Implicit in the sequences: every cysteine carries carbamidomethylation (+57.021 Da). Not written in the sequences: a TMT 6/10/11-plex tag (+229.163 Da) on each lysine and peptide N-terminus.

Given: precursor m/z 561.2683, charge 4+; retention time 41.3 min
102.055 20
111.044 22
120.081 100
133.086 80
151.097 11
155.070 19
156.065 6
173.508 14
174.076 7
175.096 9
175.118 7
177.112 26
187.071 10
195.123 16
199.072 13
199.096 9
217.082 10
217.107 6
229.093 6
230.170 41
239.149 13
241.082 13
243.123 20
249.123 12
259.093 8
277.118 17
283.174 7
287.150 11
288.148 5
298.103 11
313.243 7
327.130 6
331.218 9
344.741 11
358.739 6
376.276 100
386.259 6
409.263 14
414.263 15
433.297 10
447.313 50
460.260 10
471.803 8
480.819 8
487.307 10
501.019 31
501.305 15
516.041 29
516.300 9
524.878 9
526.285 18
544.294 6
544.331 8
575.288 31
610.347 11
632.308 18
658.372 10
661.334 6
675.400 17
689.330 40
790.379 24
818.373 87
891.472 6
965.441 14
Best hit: TEDGGEFEEGASENNAK
Conf.: almost certain, 99%
Lower-ranked matches: none close
Mods: only the fixed ones; Calculated monoisotopic mass: 2241.0439 Da; Precursor error: +0.1 ppm; Protein match: 17S U2 SnRNP complex component HTATSF1 (HTATSF1, O43719); Location: 434-450; Organism: Homo sapiens; Neutral mass: 2241.044 Da
Fragment assignments: immonium E at 102.055, immonium F at 120.081, int GE at 187.071, int SE-18 at 199.072, int SE at 217.082, int NN at 229.093, whole tag at 230.170, int EE-18 at 241.082, int EF-28 at 249.123, int EE at 259.093, int EF at 277.118, b1 at 331.218, y1 at 376.276, y2 at 447.313, b2 at 460.260, y3-17 at 544.331, b3 at 575.288, b4 at 632.308, y4-17 at 658.372, a5 at 661.334, y4 at 675.400, b5 at 689.330, a6 at 790.379, b6 at 818.373, y6 at 891.472, b7 at 965.441

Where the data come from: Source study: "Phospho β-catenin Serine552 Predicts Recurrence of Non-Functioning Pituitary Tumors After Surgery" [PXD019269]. The biological material was derived from Homo sapiens. Sample conditions: material: pituitary tumour tissue; clinical group: non-functioning pituitary tumour; extract: TiO2 phosphopeptide enrichment; tmt channels: non-invasive/non-recurrent (126), invasive (127, 129), recurrent (130); fraction: bRPLC fraction 2. Proteolysis: trypsin. Peptides were fragmented with HCD and the spectra were recorded on LTQ Orbitrap.